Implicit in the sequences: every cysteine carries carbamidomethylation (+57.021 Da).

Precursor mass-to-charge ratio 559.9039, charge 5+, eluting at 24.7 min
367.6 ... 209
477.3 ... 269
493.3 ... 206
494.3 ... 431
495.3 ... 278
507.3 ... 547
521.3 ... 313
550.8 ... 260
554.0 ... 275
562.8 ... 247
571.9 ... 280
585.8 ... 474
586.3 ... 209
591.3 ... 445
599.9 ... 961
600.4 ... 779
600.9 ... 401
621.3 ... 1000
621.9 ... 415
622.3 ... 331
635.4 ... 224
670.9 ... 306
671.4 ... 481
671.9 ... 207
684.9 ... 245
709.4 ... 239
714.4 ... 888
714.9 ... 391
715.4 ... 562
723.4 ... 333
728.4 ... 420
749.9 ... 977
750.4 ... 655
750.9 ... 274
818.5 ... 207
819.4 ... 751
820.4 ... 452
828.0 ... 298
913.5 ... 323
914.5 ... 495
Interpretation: VGSKTREGVVQGVASVAEKTKEQASHL (0.90)
Molecular formula: C118H203N37O41; Monoisotopic mass: 2794.4937 Da; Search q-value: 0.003; Neutral mass: 2794.483 Da; Residues whose order the peaks leave open: V1-R6, E7-V9, V16-K19, T20-L27
Peak labels: y14^2 = 749.9, b12^2 = 599.9, y13^2 = 714.4, b10^2 = 507.3, b9 = 914.5, b18^3 or y10^2 = 585.8, b15^2 = 728.4, y21^3 = 723.4, y8 = 913.5, y16^2 = 828.0, b14^2 = 684.9

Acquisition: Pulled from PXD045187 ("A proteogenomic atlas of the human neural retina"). Source organism: Homo sapiens. The sample: material: neural retina; clinical group: healthy (no visual impairment). The peptides result from digestion with chymotrypsin. Spectrometer: timsTOF Pro 2. The fragment scans are low resolution (about ±0.5 m/z).